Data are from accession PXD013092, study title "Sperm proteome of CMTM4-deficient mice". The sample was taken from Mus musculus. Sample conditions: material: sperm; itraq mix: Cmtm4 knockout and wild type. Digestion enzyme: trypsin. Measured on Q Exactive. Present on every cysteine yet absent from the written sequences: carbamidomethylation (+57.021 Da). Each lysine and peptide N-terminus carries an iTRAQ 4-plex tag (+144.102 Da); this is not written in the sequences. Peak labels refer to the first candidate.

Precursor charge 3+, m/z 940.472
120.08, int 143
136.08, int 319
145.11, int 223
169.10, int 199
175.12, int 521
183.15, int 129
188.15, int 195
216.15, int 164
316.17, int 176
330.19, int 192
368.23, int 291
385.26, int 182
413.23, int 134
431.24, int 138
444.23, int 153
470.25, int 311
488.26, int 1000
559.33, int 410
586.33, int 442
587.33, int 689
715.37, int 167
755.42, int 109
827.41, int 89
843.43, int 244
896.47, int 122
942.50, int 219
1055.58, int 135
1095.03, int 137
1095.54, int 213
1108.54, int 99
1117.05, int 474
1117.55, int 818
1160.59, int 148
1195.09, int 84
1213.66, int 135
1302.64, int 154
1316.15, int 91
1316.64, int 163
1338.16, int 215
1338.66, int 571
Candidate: no confident match